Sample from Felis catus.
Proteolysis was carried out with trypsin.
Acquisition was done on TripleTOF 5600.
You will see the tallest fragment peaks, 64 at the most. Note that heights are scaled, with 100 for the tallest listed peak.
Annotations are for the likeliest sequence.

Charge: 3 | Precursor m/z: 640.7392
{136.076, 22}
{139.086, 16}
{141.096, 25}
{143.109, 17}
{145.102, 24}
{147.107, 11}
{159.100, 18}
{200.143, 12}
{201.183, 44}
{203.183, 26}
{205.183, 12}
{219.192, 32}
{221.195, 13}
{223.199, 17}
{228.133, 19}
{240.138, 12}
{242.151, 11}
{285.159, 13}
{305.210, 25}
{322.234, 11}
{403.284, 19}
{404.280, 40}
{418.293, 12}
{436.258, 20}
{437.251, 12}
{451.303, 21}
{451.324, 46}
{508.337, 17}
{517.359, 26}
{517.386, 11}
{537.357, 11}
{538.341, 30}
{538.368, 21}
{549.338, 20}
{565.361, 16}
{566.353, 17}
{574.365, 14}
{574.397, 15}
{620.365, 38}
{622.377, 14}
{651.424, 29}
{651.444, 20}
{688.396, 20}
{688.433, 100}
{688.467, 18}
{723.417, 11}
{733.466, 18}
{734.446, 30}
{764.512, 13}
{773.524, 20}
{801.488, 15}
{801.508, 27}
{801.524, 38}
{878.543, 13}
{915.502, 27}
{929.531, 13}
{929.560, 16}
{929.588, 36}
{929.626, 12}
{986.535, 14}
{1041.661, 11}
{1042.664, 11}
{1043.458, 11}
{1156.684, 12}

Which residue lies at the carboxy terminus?
K (lysine).

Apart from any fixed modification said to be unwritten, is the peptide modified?
Yes. Modification list: an iTRAQ 8-plex tag on the N-terminus and an iTRAQ 8-plex tag on K12.

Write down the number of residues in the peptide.
Its length is 12 residues.

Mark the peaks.
y1+ at 451.32; y2+ at 538.34; y3+ at 651.44; y4+ at 764.51; b1+ at 404.28; b2+ at 517.36; b3+ at 574.40; b4+ at 688.43; b5+ at 801.51; b6+ at 929.56; b7+ at 1042.66; b8+ at 1156.68; whole tag at 305.21

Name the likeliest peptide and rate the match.
[iTRAQ8plex]-VLGNLQLNLLSK[iTRAQ8plex]
How sure: 0.99